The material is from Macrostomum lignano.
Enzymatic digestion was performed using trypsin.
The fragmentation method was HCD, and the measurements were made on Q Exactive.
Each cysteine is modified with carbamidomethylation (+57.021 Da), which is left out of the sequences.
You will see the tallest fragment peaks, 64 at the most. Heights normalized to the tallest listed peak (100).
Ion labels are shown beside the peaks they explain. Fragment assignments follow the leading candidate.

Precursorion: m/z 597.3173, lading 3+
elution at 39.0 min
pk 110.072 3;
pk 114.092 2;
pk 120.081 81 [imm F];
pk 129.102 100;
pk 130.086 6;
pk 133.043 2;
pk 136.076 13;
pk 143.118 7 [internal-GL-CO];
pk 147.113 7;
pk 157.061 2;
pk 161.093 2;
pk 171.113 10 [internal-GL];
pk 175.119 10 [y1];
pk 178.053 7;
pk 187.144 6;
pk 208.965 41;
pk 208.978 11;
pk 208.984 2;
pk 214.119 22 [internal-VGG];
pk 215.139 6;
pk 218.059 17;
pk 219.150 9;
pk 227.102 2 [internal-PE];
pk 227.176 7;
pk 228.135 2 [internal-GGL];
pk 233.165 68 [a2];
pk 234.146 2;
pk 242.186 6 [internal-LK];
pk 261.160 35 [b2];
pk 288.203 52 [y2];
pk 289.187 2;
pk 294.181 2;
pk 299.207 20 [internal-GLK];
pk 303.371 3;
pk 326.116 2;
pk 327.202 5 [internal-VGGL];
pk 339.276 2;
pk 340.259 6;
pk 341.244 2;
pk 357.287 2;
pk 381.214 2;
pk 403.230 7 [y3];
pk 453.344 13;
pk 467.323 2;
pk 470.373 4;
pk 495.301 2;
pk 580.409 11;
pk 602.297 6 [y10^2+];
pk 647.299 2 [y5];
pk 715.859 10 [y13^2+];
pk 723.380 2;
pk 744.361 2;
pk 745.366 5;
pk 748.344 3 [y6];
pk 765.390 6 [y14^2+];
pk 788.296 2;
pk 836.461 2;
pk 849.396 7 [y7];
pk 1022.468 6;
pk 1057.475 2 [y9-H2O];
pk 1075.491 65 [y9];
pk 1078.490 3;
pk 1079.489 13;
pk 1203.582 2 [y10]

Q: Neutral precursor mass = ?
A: In daltons, 1788.930, from (m/z − 1.00728) × 3.

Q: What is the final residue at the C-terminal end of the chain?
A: R, arginine.

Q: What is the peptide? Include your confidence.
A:
1. LFVGGLKPETTEDDLR, probability 99%

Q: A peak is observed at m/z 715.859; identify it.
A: The identity of the m/z 715.859 peak is y13^2+: the last 13 residues (GGLKPETTEDDLR), charge 2+.

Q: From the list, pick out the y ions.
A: y1, y2, y3, y5, y6, y7, y9, y10, y13 and y14.

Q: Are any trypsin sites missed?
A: None.

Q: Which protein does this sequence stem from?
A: Heterogeneous nuclear ribonucleoprotein A1 (A0A1I8J503), residues 110 to 125; it is shared, with other genes numbering 8.